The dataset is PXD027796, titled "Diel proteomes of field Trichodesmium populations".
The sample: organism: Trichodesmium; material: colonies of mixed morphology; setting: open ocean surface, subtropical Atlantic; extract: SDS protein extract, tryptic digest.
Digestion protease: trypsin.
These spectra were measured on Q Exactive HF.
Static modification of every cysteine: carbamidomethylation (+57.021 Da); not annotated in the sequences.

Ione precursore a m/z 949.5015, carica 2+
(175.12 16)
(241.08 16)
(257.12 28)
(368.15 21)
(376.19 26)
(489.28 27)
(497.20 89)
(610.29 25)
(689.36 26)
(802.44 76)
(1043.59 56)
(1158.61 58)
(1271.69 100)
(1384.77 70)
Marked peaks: y3 +NRS 376.19; y4 +I 489.28; y6 +AE 689.36; y7 +L 802.44; y9 +QI 1043.59; y10 +D 1158.61; y11 +L 1271.69; y12 +I 1384.77; b3 +QGA 257.12; b4-NH3 368.15; b5-NH3 497.20; b6-NH3 610.29
Putative IDs:
* QGAQEILDQILAEINRS, probability 99%
PTMs: none; Formula: C80H136N24O29; Precursor error: -1.1 ppm; Bond coverage: 9 of 16; Measured neutral mass: 1896.988 Da; Order not shown by the fragments: Q1-A3, Q4-E5, Q9-I10, A12-E13, N15-S17